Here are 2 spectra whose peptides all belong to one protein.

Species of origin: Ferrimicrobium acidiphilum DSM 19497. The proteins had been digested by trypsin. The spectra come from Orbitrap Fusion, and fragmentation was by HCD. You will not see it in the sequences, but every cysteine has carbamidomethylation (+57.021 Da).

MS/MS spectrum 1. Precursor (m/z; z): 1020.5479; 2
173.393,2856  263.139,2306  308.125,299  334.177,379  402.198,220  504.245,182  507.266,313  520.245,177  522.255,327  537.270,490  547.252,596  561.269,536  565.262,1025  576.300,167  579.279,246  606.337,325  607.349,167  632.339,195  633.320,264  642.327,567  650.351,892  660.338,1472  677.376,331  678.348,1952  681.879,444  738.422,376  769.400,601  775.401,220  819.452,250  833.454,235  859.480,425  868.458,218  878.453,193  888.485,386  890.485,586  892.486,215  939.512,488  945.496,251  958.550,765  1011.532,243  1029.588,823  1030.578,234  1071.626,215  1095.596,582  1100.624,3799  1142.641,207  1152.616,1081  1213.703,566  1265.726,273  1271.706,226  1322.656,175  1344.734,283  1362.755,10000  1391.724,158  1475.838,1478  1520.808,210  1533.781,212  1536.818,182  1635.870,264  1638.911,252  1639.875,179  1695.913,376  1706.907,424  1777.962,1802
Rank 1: GVTSGYLPLGGVAVAGHVAAPF (99%)
Ion assignments:
- y(2), 263.139
- y(3), 334.177
- y(8), 769.400
- y(9), 868.458
- y(10), 939.512
- y(12), 1095.596
- y(13), 1152.616
- y(15), 1362.755
- y(15)++, 681.879
- y(16), 1475.838
- y(16)++, 738.422
- y(17), 1638.911
- y(18), 1695.913
- b(5), 402.198
- b(6), 565.262
- b(7), 678.348
- b(8), 775.401
- b(9), 888.485
- b(10), 945.496
- b(14), 1271.706
- b(17), 1536.818
- b(18), 1635.870
- b(19), 1706.907
- b(20), 1777.962
- b(6)-H2O, 547.252
- b(7)-H2O, 660.338
- a(6), 537.270
- a(7), 650.351
- precursor-H2O++, 1011.532
- int(SGY), 308.125

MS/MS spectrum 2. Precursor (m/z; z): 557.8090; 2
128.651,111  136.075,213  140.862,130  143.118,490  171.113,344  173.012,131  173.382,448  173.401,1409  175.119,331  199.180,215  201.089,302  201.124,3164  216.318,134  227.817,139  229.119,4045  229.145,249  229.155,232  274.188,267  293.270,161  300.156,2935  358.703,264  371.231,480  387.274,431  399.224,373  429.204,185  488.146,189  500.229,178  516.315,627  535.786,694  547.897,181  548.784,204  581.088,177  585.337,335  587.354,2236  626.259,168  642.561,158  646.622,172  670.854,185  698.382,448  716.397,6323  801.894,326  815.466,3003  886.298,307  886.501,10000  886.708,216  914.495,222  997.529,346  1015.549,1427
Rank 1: VEAVEAEIVR (99%)
Ion assignments:
- y(1), 175.119
- y(2), 274.188
- y(3), 387.274
- y(4), 516.315
- y(5), 587.354
- y(6), 716.397
- y(6)++, 358.703
- y(7), 815.466
- y(8), 886.501
- y(9), 1015.549
- b(2), 229.119
- b(3), 300.156
- b(4), 399.224
- y(6)-H2O, 698.382
- y(9)-H2O, 997.529
- a(2), 201.124
- a(4), 371.231
- int(AV-CO), 143.118
- int(AV), 171.113
- int(EA), 201.089

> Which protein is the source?
L-lysine--8-amino-7-oxononanoate transaminase (bioK2, A0A0D8FS89).

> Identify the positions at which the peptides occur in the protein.
VEAVEAEIVR (173-182), GVTSGYLPLGGVAVAGHVAAPF (257-278).

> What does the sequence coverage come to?
32 of 419 residues; coverage 8%.